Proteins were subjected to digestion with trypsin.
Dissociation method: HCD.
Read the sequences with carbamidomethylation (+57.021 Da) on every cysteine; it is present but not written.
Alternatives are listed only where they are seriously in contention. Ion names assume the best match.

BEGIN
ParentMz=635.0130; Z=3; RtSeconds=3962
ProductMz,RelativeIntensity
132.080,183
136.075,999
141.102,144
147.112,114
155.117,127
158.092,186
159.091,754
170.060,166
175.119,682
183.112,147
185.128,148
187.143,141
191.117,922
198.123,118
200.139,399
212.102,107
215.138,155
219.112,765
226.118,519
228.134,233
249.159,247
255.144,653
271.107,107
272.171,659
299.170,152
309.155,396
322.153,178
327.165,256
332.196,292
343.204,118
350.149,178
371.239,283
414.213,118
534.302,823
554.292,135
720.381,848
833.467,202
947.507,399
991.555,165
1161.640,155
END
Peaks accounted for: y1 = 175.119, y2 = 272.171, y3 = 371.239, y4 = 534.302, y5 = 720.381, y6 = 833.467, y7 = 947.507, y9 = 1161.640, b2 = 219.112, b3 = 332.196, y1-17 = 158.092, y2-17 = 255.144, a2 = 191.117, internal LA = 185.128, internal TI-28 = 187.143, internal PQ-28 = 198.123, internal IN-28 = 200.139, internal NP = 212.102, internal TI = 215.138, internal PQ = 226.118, internal IN = 228.134, internal LAN = 299.170, internal PQT-18 = 309.155, internal WY-28 = 322.153, internal PQT = 327.165, internal WY = 350.149, internal NIW = 414.213, internal PQTIN = 554.292, Y immonium = 136.075, W immonium = 159.091
Candidate sequences: {"AFLANPQTINIWYVPR": 0.99}
Molecular formula: C91H135N23O22; Theoretical neutral mass: 1902.0152 Da; Intensity explained: 89%; Cleavages seen: 10 of 15; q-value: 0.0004; Measured neutral mass: 1902.017 Da; Residues the ladder does not order: A1-F2, A4-Q7, T8-I9